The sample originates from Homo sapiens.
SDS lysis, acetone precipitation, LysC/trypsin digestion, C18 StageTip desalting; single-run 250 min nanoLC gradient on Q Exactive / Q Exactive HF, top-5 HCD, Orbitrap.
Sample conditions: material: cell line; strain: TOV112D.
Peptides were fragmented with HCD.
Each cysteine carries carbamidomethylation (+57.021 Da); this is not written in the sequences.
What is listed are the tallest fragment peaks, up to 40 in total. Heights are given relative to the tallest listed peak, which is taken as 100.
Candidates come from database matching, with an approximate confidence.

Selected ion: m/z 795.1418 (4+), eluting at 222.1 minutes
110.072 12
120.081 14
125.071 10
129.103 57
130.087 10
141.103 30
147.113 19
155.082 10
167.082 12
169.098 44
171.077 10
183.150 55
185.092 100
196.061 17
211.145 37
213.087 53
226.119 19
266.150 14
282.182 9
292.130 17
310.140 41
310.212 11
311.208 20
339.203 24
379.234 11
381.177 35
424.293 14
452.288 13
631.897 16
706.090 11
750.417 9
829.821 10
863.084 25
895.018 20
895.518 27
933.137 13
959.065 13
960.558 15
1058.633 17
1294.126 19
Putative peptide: DPPAPLPLVIWHGMGDSCCNPLSM[Oxidation]GAIKK [0.90]
Mods: oxidation on M24; Elemental formula: C139H221N37O40S4; Calculated monoisotopic mass: 3176.5279 Da; Precursor error: +3.2 ppm; Matched intensity: 70%; Bond coverage: 7 of 28; Protein match: Palmitoyl-protein thioesterase 1 (PPT1, P50897); Protein's organism: Homo sapiens; Residues the ladder does not order: D1-P2, P5-L6, P7-N20, P21-L22, S23-K28
Annotated peaks:
110.072 12 Imm-H
120.081 14 n/a
125.071 10 n/a
129.103 57 y1-H2O
130.087 10 y1-NH3
141.103 30 int. PA-CO
147.113 19 y1
155.082 10 n/a
167.082 12 n/a
169.098 44 int. PA
171.077 10 n/a
183.150 55 int. PL-CO
185.092 100 a2
196.061 17 n/a
211.145 37 int. PL
213.087 53 b2
226.119 19 n/a
266.150 14 int. PPA
282.182 9 int. APL
292.130 17 b3-H2O
310.140 41 b3
310.212 11 int. PLV
311.208 20 n/a
339.203 24 n/a
379.234 11 int. PAPL
381.177 35 b4
424.293 14 n/a
452.288 13 n/a
631.897 16 n/a
706.090 11 n/a
750.417 9 y7
829.821 10 n/a
863.084 25 y23(3+)
895.018 20 n/a
895.518 27 n/a
933.137 13 y25(3+)
959.065 13 n/a
960.558 15 y9
1058.633 17 n/a
1294.126 19 y23(2+)